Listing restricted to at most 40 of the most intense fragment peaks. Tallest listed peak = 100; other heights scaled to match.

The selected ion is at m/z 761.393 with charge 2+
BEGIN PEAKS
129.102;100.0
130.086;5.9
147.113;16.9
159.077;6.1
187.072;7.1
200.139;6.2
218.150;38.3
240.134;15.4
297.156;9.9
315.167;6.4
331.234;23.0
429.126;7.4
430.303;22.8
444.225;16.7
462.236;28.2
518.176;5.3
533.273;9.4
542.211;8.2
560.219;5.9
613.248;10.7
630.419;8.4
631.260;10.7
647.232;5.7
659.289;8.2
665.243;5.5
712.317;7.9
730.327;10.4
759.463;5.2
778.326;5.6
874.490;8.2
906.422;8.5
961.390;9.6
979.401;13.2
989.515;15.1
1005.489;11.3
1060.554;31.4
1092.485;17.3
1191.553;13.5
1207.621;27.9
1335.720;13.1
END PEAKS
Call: GEKFADDESIVIAK
Probability: 99%
Other contenders: nothing close
Modifications: none
Molecular formula: C67H108N16O24
Theoretical neutral mass: 1520.7722 Da
Matched intensity: 78%
Cleavages seen: 12 of 13
Organism: Caenorhabditis elegans
Cleavage: one end was not made by the enzyme
Peaks accounted for:
129.102 → y1-H2O+
130.086 → y1-NH3+
147.113 → y1+
159.077 → a2+
187.072 → b2+
200.139 → y2-H2O+
218.150 → y2+
297.156 → b3-H2O+
315.167 → b3+
331.234 → y3+
430.303 → y4+
444.225 → b4-H2O+
462.236 → b4+
533.273 → b5+
630.419 → y6+
759.463 → y7+
874.490 → y8+
961.390 → b9-H2O+
979.401 → b9+
989.515 → y9+
1060.554 → y10+
1092.485 → b10+
1191.553 → b11+
1207.621 → y11+
1335.720 → y12+

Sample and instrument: The sample was obtained from Caenorhabditis elegans. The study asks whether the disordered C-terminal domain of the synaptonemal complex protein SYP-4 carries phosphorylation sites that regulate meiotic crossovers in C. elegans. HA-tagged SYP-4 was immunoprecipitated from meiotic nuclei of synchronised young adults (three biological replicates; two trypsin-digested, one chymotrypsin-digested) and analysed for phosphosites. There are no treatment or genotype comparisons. Conditions of this sample: strain: syp-4::ha(ie29); gfp::cosa-1(meIs8); genotype: HA-tagged SYP-4, GFP-tagged COSA-1; material: meiotic nuclei from germline; time: young adult (48 hours after L1); medium: peptone-enriched nematode growth medium with E. coli OP50; treatment: bait: anti-HA antibody (SYP-4::HA); extract: anti-HA immunoprecipitation, in-gel digestion. Proteolytic enzyme: chymotrypsin.